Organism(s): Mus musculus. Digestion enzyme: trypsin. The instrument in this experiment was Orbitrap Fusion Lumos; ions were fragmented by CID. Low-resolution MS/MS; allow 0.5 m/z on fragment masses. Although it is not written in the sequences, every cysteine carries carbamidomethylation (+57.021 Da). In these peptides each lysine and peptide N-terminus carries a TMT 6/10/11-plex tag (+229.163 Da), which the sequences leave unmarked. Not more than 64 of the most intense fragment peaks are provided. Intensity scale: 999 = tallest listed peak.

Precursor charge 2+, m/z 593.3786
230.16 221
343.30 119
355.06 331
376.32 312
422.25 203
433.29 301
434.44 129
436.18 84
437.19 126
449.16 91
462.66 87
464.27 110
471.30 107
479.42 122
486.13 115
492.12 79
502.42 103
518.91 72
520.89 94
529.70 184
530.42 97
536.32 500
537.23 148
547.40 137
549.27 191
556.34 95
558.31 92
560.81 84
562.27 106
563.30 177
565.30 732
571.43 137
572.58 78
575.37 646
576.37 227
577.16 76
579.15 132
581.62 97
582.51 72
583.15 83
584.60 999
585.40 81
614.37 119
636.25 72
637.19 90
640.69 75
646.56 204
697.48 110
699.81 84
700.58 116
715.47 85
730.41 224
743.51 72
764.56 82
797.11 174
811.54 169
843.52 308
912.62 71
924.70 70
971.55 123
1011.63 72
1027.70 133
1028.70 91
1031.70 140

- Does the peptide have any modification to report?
  The answer is no.

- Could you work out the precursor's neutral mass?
  1184.743 Da; that is (m/z − 1.00728) times 2.

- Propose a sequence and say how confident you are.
  1) LQLLNLSR [confident]

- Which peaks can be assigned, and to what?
  y6+ 715.47; y7+ 843.52; y7++ 422.25; b1+ 343.30; b2+ 471.30; b4+ 697.48; b5+ 811.54; b6+ 924.70; b7+ 1011.63; a3+ 556.34; precursor-H2O++ 584.60

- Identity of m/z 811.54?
  What appears at m/z 811.54 is b5+, namely the first 5 residues (LQLLN), charge 1+.

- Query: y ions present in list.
  y6 and y7.

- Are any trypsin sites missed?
  Zero missed sites.